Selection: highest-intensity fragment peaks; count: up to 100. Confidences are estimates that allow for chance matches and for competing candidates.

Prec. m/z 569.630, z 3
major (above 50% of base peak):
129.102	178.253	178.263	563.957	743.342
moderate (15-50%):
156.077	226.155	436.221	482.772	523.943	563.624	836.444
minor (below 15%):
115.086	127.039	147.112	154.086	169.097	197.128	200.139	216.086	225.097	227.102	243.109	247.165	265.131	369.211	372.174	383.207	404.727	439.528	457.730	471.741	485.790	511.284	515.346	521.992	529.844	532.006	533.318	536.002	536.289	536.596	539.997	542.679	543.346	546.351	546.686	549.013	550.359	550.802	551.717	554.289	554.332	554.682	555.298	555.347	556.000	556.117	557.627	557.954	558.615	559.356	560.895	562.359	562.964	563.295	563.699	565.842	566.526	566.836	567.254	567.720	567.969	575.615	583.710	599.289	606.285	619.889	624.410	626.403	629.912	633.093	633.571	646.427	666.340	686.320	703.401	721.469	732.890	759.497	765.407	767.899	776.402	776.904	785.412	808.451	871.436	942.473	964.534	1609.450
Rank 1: KSRMYVAKGSARESH
ID confidence: 99%
Mods: none | Molecular formula: C71H119N25O22S | Calculated monoisotopic mass: 1705.8682 Da | Explained intensity: 39% | Bond coverage: 8 of 14 | Residues whose order the peaks leave open: K1-Y5, A11-E13
Peaks accounted for:
  743.342 y(7)+
  563.957 parent-NH3+++
  836.444 b(7)+
  482.772 b(8)++
  563.624 parent-H2O+++
  156.077 y(1)+
  436.221 y(8)++
  765.407 b(6)+
  871.436 y(8)+
  776.904 b(14)++ M+1
  686.320 y(6)+
  776.402 b(14)++
  471.741 y(9)++
  511.284 b(9)++
  942.473 y(9)+
  767.899 b(14)-NH3++
  808.451 a(7)+
  732.890 b(13)++
  372.174 y(7)++
  383.207 b(6)++
  964.534 b(8)+
  599.289 y(5)+
  243.109 y(2)+
  666.340 b(5)+
  225.097 y(2)-H2O+

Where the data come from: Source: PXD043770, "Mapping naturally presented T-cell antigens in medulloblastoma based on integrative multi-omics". Biological source: Homo sapiens. Sample conditions: material: brain tumor tissue; clinical group: medulloblastoma; extract: HLA class II immunoprecipitation (Tü39 and L243). The experiment did not involve protease digestion of the sample. The spectra come from Orbitrap Fusion Lumos, and fragmentation was by HCD.